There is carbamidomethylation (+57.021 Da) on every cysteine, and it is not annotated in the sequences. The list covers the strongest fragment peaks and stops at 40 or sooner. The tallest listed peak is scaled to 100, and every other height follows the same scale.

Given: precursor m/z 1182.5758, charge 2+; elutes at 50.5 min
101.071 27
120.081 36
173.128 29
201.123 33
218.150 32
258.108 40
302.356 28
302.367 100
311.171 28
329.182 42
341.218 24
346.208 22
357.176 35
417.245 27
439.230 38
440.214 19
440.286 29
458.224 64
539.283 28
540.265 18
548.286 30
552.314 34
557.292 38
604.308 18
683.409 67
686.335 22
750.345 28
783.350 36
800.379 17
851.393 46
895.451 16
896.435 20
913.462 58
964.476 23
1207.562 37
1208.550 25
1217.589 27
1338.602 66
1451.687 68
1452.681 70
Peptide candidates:
  SLQEVENIIMDQLTSDMAQAK - confident, 99%
Elemental formula: C98H166N26O37S2 | Precursor error: +0.9 ppm | Matched intensity: 72% | Bonds covered: 16 of 20 | Protein match: Periplasmic chaperone PpiD (JBJ86_07665, A0AAN5PJ34) | Stretches of unproven order: S1-L2, D11-Q12, S15-D16, A20-K21
Annotation: immonium Q (101.071) | a_2 (173.128) | b_2 (201.123) | y_2 (218.150) | int(QE) (258.108) | b_3-18 (311.171) | b_3 (329.182) | int(NII) (341.218) | y_3 (346.208) | int(QEV) (357.176) | y_4 (417.245) | b_4-18 (440.214) | b_4 (458.224) | b_5-18 (539.283) | b_5-17 (540.265) | y_5 (548.286) | b_5 (557.292) | b_6 (686.335) | y_7 (750.345) | b_7-17 (783.350) | b_7 (800.379) | y_8 (851.393) | b_8-18 (895.451) | b_8-17 (896.435) | b_8 (913.462) | y_9 (964.476) | y_11 (1207.562) | y_12 (1338.602) | y_13 (1451.687) | y_13 iso1 (1452.681)

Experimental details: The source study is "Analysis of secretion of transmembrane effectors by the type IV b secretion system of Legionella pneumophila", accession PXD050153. The sample material stems from Legionella pneumophila. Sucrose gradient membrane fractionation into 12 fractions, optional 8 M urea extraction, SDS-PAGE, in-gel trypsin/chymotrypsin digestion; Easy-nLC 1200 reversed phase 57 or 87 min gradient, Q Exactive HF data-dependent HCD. The peptides come from proteins digested with trypsin. Fragmentation used: HCD.